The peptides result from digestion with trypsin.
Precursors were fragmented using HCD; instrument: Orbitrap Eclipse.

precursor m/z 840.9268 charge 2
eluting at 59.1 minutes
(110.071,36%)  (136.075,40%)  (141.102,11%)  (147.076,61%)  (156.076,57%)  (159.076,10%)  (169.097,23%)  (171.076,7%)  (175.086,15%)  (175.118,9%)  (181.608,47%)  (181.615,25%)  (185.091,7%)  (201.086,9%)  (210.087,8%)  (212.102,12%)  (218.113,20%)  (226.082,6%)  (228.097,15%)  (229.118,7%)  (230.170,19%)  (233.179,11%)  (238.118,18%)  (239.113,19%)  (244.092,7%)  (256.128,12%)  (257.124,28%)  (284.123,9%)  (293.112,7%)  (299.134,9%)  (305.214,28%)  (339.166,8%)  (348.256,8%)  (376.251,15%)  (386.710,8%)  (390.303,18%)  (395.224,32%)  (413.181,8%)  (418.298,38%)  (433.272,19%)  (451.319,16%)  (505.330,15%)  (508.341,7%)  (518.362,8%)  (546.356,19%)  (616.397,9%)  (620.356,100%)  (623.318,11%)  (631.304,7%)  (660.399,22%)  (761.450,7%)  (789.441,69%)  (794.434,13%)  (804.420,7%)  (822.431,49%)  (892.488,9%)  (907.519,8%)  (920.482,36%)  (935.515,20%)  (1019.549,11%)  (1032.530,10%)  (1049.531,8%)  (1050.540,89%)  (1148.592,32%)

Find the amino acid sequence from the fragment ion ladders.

Converting the precursor at m/z 840.9268 (2+) to neutral mass gives 1679.839 Da.

b series, read from the N-terminus, starting from a proton (1.007):
b1 376.251: +375.244 = A with the terminal +304.21
b2 433.272: +57.021 = G
b3 546.356: +113.084 = L/I
b4 660.399: +114.043 = N
b5 789.441: +129.042 = E
b6 920.482: +131.041 = M
b7 1019.549: +99.067 = V
b8 1148.592: +129.043 = E
End of the b ladder to MH+ - H2O: 514.24 = unidentified residues

Putting the steps together: (+304.21)-AGLNEMVE(514.24 Da). This is not a full sequence. Leu and Ile weigh the same, so both are written L.

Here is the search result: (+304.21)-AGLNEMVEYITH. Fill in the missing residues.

514.24 Da is YITH, whose residues add up to 514.254.
Peptide mass: 1679.851 Da (calculated).

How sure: fairly high, 90%
Labelled peaks: 110.071: imm(H) | 136.075: imm(Y) | 156.076: y1 | 239.113: y2-H2O | 257.124: y2 | 305.214: cleaved tag | 348.256: a1 | 376.251: b1 | 433.272: b2 | 518.362: a3 | 546.356: b3 | 660.399: b4 | 761.450: a5 | 789.441: b5 | 892.488: a6 | 920.482: b6 | 1019.549: b7 | 1148.592: b8